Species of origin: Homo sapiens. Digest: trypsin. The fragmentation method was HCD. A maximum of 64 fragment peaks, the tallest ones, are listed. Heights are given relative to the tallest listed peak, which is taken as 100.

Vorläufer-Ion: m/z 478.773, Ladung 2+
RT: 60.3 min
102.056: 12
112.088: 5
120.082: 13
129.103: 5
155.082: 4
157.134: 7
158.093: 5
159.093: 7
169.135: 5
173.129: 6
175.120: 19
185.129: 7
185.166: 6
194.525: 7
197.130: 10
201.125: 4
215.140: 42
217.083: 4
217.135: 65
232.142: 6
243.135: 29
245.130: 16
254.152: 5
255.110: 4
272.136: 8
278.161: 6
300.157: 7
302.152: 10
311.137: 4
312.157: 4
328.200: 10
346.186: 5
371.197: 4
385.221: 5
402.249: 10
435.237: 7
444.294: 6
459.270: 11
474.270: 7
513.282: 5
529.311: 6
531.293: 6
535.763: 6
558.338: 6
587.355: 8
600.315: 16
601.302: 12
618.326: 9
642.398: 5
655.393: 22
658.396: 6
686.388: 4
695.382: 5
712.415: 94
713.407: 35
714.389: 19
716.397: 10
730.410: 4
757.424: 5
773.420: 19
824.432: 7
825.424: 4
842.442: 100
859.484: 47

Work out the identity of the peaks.
112.09 immonium R-NH3, 120.08 immonium F, 155.08 int(GP), 158.09 y(1)-NH3, 169.14 int(PV-CO), 175.12 y(1), 197.13 int(PV), 217.14 a(2), 232.14 y(2), 245.13 b(2), 254.15 int(GPV), 302.15 b(3), 328.20 y(6)^2, 346.19 y(3), 459.27 y(4), 558.34 y(5), 655.39 y(6), 695.38 y(7)-NH3, 712.42 y(7), 859.48 y(8)

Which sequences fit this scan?
- PFGPVINGR | firm, 99%

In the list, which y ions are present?
y1, y2, y3, y4, y5, y6, y7 and y8.

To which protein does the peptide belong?
Protein-arginine deiminase type-4 (PADI4, Q9UM07), residues 601 to 609.

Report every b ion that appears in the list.
b2 and b3.